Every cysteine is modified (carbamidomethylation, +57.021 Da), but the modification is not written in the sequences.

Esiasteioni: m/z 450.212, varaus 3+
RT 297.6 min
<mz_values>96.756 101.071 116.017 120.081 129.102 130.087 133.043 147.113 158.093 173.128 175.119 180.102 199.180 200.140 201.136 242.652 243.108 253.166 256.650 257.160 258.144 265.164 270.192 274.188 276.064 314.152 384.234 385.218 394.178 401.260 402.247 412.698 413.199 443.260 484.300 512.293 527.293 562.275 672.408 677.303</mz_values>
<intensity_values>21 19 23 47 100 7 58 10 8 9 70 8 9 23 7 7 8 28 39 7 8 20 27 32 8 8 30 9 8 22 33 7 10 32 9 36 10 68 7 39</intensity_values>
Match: IRNQCDCQVR - 0.99
Formula: C51H89N21O18S2; Cleavages seen: 8 of 9; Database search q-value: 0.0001; Source protein: K Homology domain-containing protein (TRIADDRAFT_64399, B3SCJ7); Location: 180-189; Observed mass: 1347.614 Da; Order taken from the database: I1-R2
Peak assignments:
y1 175.119
y4 562.275
Imm-C(cam) 133.043
b4++ 256.650
y5 677.303
b4 512.293
y3 402.247
y2 274.188
b3 384.234
b2-NH3 253.166
b2 270.192
Imm-Q 101.071
y3-NH3 385.218
a4 484.300
internal-CD 276.064
b6++ 394.178
y1-NH3 158.093
internal-NQ 243.108
y2-NH3 257.160

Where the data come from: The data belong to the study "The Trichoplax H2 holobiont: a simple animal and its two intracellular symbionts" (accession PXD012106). organism=Trichoplax sp. H2. Digestion of the proteins employed trypsin. Note that the data were acquired on Q Exactive with HCD fragmentation.